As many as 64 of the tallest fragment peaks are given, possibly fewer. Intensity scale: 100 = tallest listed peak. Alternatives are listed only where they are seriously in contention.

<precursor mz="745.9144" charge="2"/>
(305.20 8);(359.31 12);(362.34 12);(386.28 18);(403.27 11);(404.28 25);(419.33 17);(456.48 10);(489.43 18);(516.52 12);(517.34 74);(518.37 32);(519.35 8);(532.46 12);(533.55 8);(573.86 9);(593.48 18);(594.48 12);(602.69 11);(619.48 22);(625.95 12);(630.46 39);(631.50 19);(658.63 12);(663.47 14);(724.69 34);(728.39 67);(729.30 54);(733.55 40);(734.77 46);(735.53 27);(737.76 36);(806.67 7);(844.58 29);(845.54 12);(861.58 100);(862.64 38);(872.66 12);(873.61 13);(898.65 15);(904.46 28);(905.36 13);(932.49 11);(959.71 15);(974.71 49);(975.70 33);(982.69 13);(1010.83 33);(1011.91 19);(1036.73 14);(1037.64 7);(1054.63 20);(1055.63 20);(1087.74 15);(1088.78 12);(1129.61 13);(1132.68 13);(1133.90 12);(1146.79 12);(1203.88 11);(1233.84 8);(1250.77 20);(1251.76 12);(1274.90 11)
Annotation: 305.20 = y3 +SAK; 362.34 = y4 +G; 419.33 = y5 +G; 532.46 = y6 +L; 619.48 = y7 +S; 733.55 = y8 +N; 861.58 = y9 +Q; 974.71 = y10 +L; 1087.74 = y11 +L; 1250.77 = y12 +Y; 625.95 = y12^2; 404.28 = b3 +(+26.02)-LTY; 517.34 = b4 +L; 630.46 = b5 +L; 872.66 = b7 +QN; 959.71 = b8 +S; 1129.61 = b10 +LG; 1233.84 = y12-NH3; 386.28 = b3-H2O; 1054.63 = b9-H2O; 489.43 = a4; 844.58 = a7 or y9-NH3; 518.37 = b4 isotope; 631.50 = b5 isotope; 862.64 = y9 isotope; 975.70 = y10 isotope; 1088.78 = y11 isotope; 1251.76 = y12 isotope
Call: (+26.02)-LTYLLQNSLGGSAK
Assignment confidence: 90%
Modified residues: an acetaldehyde adduct on the N-terminus | Theoretical neutral mass: 1489.8140 Da | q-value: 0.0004 | Protein match: Kinesin-like protein KIFC1 (KIFC1, Q9BW19) | Measured neutral mass: 1489.814 Da | Order not fixed by the main ion series: L1-T2, S12-K14

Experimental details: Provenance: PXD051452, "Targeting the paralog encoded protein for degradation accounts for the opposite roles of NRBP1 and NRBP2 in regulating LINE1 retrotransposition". Source organism: Homo sapiens. CHAPS lysis, anti-NRBP1/2 or IgG immunoprecipitation on Protein G Dynabeads, 4–12% Bis-Tris gel, in-gel trypsin digestion; nanoLC C18 on LTQ Orbitrap XL (TOP5) or Orbitrap Elite (TOP25), data-dependent acquisition. The sample: strain: MCF-7; material: cells; extract: immunoprecipitate, in-gel trypsin digest. The protein sample was treated with trypsin for digestion. Fragments were measured at unit resolution, so match them within 0.5 m/z.